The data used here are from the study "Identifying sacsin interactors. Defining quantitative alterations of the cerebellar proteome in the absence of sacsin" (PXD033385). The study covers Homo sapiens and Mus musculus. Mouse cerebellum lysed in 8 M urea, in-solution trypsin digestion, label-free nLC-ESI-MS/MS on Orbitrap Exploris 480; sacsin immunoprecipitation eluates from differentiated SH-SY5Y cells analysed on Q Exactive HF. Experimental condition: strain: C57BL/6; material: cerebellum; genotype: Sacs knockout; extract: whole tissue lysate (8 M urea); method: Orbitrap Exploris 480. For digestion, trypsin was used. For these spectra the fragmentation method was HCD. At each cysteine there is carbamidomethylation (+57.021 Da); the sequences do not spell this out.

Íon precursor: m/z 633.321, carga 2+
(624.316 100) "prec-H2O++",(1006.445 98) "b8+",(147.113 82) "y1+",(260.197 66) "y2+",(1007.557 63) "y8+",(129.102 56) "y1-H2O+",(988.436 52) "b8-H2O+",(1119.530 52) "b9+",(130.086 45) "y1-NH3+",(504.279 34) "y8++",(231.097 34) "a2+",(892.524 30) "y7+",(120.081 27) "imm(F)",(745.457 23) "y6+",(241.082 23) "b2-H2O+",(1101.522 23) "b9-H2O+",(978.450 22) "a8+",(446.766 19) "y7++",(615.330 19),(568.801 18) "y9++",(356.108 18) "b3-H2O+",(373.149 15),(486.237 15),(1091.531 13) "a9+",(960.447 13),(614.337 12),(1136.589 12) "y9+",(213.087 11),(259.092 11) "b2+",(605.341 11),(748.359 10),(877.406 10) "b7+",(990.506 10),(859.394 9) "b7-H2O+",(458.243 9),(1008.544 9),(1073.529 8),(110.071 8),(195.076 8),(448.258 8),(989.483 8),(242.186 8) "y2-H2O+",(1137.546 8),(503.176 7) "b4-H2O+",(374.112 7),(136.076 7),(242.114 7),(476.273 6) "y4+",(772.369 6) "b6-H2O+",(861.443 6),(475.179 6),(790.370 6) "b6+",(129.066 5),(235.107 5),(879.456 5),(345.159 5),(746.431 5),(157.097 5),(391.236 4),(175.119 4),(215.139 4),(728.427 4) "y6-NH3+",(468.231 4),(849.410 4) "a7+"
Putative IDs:
- EEDFIRSELK (99%)
Calculated mass: 1264.6299 Da | Matched intensity: 79% | Bonds covered: 8 of 9 | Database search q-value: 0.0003 | From protein: Coactosin-like protein (Cotl1, Q9CQI6) | Species: Mus musculus | Measured neutral mass: 1264.627 Da | Cleavage: one end was not made by the enzyme | Residues whose order the peaks leave open: I5-R6